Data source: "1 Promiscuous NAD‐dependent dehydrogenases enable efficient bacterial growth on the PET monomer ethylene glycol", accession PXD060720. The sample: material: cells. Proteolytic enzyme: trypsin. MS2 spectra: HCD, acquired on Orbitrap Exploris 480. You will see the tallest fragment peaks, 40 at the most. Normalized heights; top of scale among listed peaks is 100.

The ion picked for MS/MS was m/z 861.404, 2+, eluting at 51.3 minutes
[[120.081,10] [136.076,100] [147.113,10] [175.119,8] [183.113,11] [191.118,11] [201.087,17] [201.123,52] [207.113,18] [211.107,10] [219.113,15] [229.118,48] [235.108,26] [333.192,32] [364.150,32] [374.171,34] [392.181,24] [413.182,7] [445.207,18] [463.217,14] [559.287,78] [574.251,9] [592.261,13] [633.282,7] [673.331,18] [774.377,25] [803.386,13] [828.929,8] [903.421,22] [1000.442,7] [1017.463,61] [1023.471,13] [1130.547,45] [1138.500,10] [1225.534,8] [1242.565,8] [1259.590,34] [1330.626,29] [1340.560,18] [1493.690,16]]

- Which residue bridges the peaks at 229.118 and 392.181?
  Observed 163.063, residue mass 163.063, matched to tyrosine (Y).

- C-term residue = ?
  Lysine [K].

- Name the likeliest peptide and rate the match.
  1. EVYAELNETNPEWK, very strong

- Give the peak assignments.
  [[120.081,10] [n/a] [136.076,100] [immonium Y] [147.113,10] [y1] [175.119,8] [n/a] [183.113,11] [n/a] [191.118,11] [n/a] [201.087,17] [int. AE] [201.123,52] [a2] [207.113,18] [int. YA-CO] [211.107,10] [b2-H2O] [219.113,15] [n/a] [229.118,48] [b2] [235.108,26] [int. YA] [333.192,32] [y2] [364.150,32] [int. YAE] [374.171,34] [b3-H2O] [392.181,24] [b3] [413.182,7] [int. PEW] [445.207,18] [b4-H2O] [463.217,14] [b4] [559.287,78] [y4] [574.251,9] [b5-H2O] [592.261,13] [b5] [633.282,7] [n/a] [673.331,18] [y5] [774.377,25] [y6] [803.386,13] [n/a] [828.929,8] [n/a] [903.421,22] [y7] [1000.442,7] [y8-NH3] [1017.463,61] [y8] [1023.471,13] [n/a] [1130.547,45] [y9] [1138.500,10] [n/a] [1225.534,8] [n/a] [1242.565,8] [b11-H2O] [1259.590,34] [y10] [1330.626,29] [y11] [1340.560,18] [n/a] [1493.690,16] [y12]]